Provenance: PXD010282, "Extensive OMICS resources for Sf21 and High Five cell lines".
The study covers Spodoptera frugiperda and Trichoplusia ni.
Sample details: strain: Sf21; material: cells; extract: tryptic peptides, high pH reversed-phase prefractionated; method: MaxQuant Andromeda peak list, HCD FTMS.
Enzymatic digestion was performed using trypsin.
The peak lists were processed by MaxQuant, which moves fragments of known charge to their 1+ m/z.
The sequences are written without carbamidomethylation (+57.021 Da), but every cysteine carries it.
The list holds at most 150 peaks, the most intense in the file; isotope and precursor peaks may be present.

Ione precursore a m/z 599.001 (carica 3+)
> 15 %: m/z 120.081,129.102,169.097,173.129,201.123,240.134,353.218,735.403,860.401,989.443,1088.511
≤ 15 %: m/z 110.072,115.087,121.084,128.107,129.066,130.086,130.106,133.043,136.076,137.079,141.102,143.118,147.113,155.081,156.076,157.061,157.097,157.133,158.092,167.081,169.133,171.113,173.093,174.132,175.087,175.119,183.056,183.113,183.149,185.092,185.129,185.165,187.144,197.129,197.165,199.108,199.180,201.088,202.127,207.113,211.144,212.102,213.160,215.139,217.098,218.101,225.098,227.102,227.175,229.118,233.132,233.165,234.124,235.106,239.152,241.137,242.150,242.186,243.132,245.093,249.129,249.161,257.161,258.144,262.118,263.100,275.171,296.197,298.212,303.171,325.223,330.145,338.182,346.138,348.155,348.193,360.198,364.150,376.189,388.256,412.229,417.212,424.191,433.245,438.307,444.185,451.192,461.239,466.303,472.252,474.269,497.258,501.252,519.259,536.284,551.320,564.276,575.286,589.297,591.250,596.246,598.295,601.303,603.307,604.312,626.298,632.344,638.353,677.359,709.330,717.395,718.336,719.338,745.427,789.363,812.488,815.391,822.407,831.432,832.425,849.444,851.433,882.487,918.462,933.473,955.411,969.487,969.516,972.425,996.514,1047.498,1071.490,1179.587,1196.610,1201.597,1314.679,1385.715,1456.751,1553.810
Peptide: IKPAALIVEAYEHGQR - high
Calculated mass: 1793.9788 Da | Explained intensity: 18% | Protein match: Pyridoxal phosphate homeostasis protein (LOC118270756, A0A2H1WHM4) | Protein positions: 44-59 | Taxon: Spodoptera frugiperda | Observed mass: 1793.981 Da | Residues whose order the peaks leave open: I1-K2, G14-Q15
Peak labels: y1 at 175.119, y3 at 360.198, y4 at 497.258, y5 at 626.298, y6 at 789.363, y7 at 860.401, y8 at 989.443, y9 at 1088.511, y10 at 1201.597, y10++ at 601.303, y11 at 1314.679, y12 at 1385.715, y13 at 1456.751, y14 at 1553.810, b2 at 242.186, y1-NH3 at 158.092, y8-NH3 at 972.425, y9-NH3 at 1071.490, b4-NH3++ at 197.129, imm. H at 110.072, imm. Y at 136.076, imm. Y iso1 at 137.079